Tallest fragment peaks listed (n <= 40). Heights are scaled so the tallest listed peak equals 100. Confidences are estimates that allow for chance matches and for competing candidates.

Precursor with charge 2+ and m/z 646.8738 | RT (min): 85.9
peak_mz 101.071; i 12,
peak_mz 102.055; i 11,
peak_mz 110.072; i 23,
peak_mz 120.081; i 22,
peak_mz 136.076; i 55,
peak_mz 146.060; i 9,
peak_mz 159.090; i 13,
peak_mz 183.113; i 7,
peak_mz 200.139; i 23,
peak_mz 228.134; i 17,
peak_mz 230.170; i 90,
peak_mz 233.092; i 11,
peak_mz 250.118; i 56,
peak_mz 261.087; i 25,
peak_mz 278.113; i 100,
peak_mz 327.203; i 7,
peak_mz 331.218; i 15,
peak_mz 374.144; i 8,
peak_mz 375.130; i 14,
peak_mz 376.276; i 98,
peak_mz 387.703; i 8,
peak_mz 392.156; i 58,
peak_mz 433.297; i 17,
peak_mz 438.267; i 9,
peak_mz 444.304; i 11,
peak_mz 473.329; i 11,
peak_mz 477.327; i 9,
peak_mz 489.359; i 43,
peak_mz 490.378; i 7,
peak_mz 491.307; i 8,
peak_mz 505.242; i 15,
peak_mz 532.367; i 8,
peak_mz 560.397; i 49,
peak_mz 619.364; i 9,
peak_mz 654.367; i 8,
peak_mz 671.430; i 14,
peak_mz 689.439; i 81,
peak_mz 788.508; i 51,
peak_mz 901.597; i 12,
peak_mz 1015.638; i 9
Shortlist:
- NYNLVEALK[TMT6plex]: 0.99
PTMs: a TMT 6/10/11-plex tag on K9
Matched intensity: 79%
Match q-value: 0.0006
Taxon: Canis lupus
Neutral mass: 1291.733 Da
Stretches of unproven order: N1-Y2
Annotated peaks:
mz,ion
376.276,y1
489.359,y2
560.397,y3
689.439,y4
788.508,y5
901.597,y6
1015.638,y7
278.113,b2
392.156,b3
505.242,b4
671.430,y4-18
261.087,b2-17
374.144,b3-18
375.130,b3-17
250.118,a2
200.139,internal-NL-28
228.134,internal-NL
327.203,internal-NLV
102.055,imm(E)
136.076,imm(Y)
230.170,intact tag

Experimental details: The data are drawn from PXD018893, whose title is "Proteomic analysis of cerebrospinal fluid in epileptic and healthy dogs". Species of origin: Canis lupus familiaris. Sample details: material: cerebrospinal fluid. Proteins were cut into peptides with trypsin. Instrument = Q Exactive Plus.